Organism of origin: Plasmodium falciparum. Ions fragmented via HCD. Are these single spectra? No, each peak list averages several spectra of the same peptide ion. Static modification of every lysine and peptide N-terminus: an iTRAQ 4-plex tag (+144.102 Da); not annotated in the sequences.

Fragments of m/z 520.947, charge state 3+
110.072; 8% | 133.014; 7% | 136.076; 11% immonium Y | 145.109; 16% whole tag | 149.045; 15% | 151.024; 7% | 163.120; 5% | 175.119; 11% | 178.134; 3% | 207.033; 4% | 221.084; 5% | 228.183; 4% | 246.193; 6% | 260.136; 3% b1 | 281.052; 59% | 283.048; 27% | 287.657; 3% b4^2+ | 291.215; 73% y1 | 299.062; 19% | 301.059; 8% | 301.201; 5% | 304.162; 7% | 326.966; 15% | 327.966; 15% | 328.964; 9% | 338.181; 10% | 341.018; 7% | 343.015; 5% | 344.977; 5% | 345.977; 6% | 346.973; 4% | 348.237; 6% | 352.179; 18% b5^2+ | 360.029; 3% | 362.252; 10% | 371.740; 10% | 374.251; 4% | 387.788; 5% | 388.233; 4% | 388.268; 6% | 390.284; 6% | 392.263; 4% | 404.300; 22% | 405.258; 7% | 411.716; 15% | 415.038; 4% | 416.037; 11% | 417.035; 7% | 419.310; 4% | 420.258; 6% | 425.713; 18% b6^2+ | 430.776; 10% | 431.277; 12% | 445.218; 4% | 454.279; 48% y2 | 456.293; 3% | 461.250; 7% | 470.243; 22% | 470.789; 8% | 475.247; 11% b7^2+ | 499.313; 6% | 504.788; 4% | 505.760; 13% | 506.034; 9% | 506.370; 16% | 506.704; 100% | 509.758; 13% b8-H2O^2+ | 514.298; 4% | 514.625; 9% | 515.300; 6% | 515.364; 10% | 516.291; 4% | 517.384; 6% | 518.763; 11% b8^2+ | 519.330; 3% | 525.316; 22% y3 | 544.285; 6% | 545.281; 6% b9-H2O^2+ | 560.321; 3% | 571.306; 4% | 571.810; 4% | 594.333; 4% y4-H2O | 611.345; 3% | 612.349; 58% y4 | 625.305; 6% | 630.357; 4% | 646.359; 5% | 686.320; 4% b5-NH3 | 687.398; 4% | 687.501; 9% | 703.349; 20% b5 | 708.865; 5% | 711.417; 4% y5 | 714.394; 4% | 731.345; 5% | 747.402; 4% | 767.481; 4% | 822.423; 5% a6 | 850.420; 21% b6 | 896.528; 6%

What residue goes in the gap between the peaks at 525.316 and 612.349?
Measured gap 87.033 versus residue mass 87.032: a match to serine (S).

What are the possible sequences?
{"DRTGEFVSAYK": 0.99}

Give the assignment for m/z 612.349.
m/z: 612.349 | Ion: y4 | Description: the last 4 residues (SAYK), charge 1+